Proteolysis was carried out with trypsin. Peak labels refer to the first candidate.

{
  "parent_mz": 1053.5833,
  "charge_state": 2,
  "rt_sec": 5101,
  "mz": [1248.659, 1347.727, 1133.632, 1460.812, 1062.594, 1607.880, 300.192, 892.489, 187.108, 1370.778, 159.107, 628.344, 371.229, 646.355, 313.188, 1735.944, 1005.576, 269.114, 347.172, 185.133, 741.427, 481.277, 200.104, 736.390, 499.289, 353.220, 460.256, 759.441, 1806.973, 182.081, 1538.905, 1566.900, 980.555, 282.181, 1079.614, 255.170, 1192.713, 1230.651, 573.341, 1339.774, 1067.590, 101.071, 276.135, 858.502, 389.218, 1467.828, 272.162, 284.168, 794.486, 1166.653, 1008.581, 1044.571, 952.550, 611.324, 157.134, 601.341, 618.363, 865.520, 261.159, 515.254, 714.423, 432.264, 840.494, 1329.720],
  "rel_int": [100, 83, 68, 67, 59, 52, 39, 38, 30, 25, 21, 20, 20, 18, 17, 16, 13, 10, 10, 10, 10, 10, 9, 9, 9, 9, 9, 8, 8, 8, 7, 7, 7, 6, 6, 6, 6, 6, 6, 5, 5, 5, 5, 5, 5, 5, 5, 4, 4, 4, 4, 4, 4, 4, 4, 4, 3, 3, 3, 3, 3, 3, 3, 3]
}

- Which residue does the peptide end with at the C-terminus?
  The residue is tyrosine (Y).

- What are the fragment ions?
  y1 +Y at 182.081 | y2 +S at 269.114 | y7 at 736.390 | y8 +R at 892.489 | y9 +I at 1005.576 | y10 +G at 1062.594 | y11 +A at 1133.632 | y12 +D at 1248.659 | y13 +V at 1347.727 | y14 +L at 1460.812 | y15 +F at 1607.880 | y16 +Q at 1735.944 | y17 +A at 1806.973 | b2 +SV at 187.108 | b3 +L at 300.192 | b4 +A at 371.229 | b5 +Q at 499.289 | b6 +F at 646.355 | b7 +L at 759.441 | b8 +V at 858.502 | b10 +DA at 1044.571 | b13 +GIR at 1370.778 | b14 +P at 1467.828 | b15 +V at 1566.900 | y12-H2O at 1230.651 | y13-H2O at 1329.720 | b3-H2O at 282.181 | b4-H2O at 353.220 | b5-H2O at 481.277 | b6-H2O at 628.344 | b7-H2O at 741.427 | b8-H2O at 840.494 | a6 at 618.363 | a15 at 1538.905 | internal AQ at 200.104 | internal FL at 261.159 | internal SIA at 272.162 | internal QF at 276.135 | internal LAQ at 313.188 | internal AQF at 347.172 | internal QFL at 389.218 | internal LAQF at 460.256 | Imm-Q at 101.071

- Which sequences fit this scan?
  SVLAQFLVDAGIRPVSIASY
P(correct): 99%
Alternatives: none

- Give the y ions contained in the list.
  y1, y2, y7, y8, y9, y10, y11, y12, y13, y14, y15, y16 and y17.

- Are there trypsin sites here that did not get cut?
  It has none.